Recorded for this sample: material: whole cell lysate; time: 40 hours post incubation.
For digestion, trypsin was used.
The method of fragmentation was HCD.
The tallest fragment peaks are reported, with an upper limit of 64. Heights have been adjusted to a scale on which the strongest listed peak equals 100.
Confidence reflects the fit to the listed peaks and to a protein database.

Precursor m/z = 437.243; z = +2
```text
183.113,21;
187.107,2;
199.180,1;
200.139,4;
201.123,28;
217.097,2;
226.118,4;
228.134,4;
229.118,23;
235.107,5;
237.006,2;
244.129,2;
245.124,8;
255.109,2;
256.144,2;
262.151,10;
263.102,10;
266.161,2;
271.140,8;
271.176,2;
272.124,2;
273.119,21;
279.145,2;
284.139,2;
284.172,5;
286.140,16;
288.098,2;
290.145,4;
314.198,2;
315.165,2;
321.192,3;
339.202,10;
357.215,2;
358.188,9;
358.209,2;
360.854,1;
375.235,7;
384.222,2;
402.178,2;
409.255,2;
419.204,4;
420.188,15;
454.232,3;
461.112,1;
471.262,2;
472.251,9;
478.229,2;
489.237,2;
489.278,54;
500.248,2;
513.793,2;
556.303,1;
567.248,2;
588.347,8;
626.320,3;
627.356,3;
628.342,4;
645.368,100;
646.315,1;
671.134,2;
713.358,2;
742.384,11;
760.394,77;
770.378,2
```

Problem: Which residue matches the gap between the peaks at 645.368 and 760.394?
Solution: The peaks are 115.026 apart, matching aspartate (D) with residue mass 115.027.

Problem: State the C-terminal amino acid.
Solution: Arginine, R.

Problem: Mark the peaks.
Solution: {"y2 +SR": 262.151, "y3 +L": 375.235, "y4 +N": 489.278, "y5 +V": 588.347, "y6 +G": 645.368, "y7 +D": 760.394, "b2 +LD": 229.118, "b3 +G": 286.140, "y2-NH3": 245.124, "y3-NH3": 358.209, "y4-H2O": 471.262, "y4-NH3": 472.251, "y6-H2O": 627.356, "y6-NH3": 628.342, "y7-H2O": 742.384, "a2": 201.123, "internal NL-CO": 200.139, "internal NL": 228.134, "internal GVN": 271.140, "internal DGV": 272.124, "internal NLS": 315.165, "internal GVNL": 384.222}

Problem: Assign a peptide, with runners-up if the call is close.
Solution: LDGVNLSR
Confidence: near certain, 99%
Next best: none close

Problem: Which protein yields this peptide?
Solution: Pentapeptide repeat family protein (CT0572, Q8KEW0), residues 81 to 88.

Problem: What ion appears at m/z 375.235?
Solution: That's y3 at m/z 375.235, in other words the last 3 residues (LSR), charge 1+.

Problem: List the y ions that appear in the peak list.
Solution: y2, y3, y4, y5, y6 and y7.

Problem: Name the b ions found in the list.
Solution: b2 and b3.